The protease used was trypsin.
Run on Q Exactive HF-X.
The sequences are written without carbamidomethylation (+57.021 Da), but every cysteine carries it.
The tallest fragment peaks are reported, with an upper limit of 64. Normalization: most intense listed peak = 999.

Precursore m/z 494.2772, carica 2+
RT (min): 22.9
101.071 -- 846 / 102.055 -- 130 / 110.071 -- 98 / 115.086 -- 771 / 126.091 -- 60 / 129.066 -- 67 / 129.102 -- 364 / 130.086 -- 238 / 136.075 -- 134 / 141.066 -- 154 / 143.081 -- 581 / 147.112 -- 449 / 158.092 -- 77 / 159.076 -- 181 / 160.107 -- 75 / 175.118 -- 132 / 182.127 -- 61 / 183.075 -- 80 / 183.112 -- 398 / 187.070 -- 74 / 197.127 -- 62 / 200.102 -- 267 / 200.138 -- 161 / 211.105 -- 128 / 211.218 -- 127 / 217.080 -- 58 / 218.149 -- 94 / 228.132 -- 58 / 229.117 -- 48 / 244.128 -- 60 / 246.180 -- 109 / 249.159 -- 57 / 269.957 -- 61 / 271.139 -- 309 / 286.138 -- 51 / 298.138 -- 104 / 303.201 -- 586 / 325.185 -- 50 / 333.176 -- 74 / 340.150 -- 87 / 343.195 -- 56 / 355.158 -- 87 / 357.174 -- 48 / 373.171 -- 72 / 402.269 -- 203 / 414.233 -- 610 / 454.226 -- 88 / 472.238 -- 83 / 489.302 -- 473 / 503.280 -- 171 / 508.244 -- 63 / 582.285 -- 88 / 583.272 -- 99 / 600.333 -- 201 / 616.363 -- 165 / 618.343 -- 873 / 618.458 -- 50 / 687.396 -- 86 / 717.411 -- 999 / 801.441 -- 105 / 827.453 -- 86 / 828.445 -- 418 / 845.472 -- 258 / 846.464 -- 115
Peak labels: 147.112 is y1 +K, 246.180 is y2 +V, 303.201 is y3 +G, 402.269 is y4 +V, 489.302 is y5 +S, 618.343 is y6 +E, 717.411 is y7 +V, 845.472 is y8 +Q, 143.081 is b2 +AA, 271.139 is b3 +Q, 129.102 is y1-H2O, 130.086 is y1-NH3, 600.333 is y6-H2O, 827.453 is y8-H2O, 828.445 is y8-NH3, 414.233 is y8-H2O^2, 115.086 is a2, 200.102 is internal AQ, 200.138 is internal QV-CO, 211.105 is internal VE-H2O, 217.080 is internal ES, 228.132 is internal QV, 229.117 is internal VE, 244.128 is internal SVG, 343.195 is internal SVGV, 357.174 is internal QVE, 373.171 is internal ESVG, 101.071 is Imm-Q, 102.055 is Imm-E
Sequences that fit:
  AAQVESVGVK (confidence 99%)
Elemental formula: C42H74N12O15
Calculated mass: 986.5397 Da
Precursor mass error: +0.2 ppm
Share of listed intensity explained: 73%
Backbone bonds with an ion: 8 of 9
Precursor neutral mass: 986.540 Da